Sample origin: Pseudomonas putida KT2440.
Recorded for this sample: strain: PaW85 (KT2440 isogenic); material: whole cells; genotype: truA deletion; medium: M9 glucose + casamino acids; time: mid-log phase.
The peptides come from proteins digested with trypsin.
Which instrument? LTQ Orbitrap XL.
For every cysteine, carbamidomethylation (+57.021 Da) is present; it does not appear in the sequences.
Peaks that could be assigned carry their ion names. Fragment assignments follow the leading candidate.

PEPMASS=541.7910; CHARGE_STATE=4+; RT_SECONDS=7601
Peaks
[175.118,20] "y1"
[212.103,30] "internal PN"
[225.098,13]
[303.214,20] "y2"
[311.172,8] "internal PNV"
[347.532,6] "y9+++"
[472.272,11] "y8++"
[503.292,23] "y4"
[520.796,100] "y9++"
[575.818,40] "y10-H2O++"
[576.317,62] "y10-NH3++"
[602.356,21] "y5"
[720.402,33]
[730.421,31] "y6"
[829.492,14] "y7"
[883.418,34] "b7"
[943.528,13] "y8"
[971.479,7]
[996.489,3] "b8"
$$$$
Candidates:
  VKEFTDYIQPNVQVAEKR	99%
Modifications: none; Chemical formula: C97H154N26O30; Theoretical neutral mass: 2163.1324 Da; Precursor mass error: +1.1 ppm; Explained intensity: 89%; Backbone bonds with an ion: 10 of 17; Source protein: Methionine ABC transporter, periplasmic binding protein (metQ, Q88RL7); Organism: Pseudomonas putida; Measured neutral mass: 2163.135 Da